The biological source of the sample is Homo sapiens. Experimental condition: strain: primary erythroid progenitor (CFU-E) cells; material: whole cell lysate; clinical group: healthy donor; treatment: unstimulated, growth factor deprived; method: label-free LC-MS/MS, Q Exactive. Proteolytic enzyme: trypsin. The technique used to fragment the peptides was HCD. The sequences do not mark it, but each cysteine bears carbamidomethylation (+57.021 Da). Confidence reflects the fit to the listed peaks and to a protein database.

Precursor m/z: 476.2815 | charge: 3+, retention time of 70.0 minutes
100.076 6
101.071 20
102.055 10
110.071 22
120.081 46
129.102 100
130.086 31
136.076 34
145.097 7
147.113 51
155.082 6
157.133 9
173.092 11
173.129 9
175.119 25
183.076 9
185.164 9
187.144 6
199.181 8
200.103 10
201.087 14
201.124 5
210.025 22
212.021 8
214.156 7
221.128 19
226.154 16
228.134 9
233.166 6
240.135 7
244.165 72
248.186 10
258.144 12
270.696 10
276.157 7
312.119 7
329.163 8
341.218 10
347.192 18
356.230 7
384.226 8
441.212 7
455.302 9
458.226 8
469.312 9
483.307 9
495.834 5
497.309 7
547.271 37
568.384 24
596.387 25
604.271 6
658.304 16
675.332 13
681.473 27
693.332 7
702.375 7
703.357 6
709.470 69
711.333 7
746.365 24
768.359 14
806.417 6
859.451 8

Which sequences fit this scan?
1. VKQVLLAQAEAEK (99%)

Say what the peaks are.
129.102 y1-H2O | 147.113 y1 | 547.271 y5 | 130.086 y1-NH3 | 681.473 b6 | 568.384 b5 | 746.365 y7 | 101.071 immonium Q | 347.192 y3 | 658.304 y6-NH3 | 675.332 y6 | 258.144 y2-H2O | 102.055 immonium E | 341.218 int(QVL) | 469.312 int(KQVL) | 455.302 b4 | 384.226 int(LAQA) | 458.226 y4-H2O | 329.163 y6-H2O^2 | 859.451 y8 | 356.230 b3 | 276.157 y2